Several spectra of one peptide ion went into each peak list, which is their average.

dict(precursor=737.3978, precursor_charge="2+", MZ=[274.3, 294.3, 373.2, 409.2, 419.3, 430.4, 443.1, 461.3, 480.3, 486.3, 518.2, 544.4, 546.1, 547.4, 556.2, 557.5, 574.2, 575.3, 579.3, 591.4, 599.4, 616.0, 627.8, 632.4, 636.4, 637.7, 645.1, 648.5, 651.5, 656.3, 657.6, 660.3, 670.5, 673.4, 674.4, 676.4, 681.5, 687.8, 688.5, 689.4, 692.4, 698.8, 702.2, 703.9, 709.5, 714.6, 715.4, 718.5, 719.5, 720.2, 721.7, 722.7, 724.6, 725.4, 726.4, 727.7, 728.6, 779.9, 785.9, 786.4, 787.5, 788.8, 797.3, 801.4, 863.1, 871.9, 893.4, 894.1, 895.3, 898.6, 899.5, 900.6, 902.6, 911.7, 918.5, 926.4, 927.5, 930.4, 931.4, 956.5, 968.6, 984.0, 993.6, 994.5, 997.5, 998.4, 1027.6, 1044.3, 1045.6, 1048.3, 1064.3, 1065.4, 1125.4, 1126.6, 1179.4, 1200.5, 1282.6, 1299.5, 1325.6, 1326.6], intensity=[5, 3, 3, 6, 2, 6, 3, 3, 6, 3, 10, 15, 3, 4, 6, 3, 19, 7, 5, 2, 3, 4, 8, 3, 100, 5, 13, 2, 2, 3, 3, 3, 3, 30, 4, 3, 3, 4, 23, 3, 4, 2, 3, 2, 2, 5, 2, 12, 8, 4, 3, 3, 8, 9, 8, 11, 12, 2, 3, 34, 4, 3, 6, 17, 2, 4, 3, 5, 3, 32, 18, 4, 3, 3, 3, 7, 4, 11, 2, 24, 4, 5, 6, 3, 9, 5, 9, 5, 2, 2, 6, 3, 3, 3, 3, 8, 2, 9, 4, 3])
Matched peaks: 274.3 -> y2; 373.2 -> y3; 544.4 -> y5; 673.4 -> y6; 786.4 -> y7; 899.5 -> y8; 956.5 -> y9; 1027.6 -> y10; 636.4 -> y12^2+; 518.2 -> b5; 801.4 -> b8; 930.4 -> b9; 1200.5 -> b12; 1299.5 -> b13; 656.3 -> y6-NH3; 1282.6 -> b13-NH3; 660.3 -> a7; 728.6 -> precursor-H2O^2+; 674.4 -> y6 13C; 787.5 -> y7 13C; 900.6 -> y8 13C; 931.4 -> b9 13C
Peptide candidates:
1. VCPFAGILENGVVR (prob. 99%)
Calculated monoisotopic mass: 1472.7810 Da
From protein: Beta-2-glycoprotein 1 (Apoh, P26644)
Position in protein: 35-48
Taxon: Rattus norvegicus

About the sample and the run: Sample from Rattus norvegicus. Fragmentation was carried out by CID. Fragment tolerance: 0.5 m/z.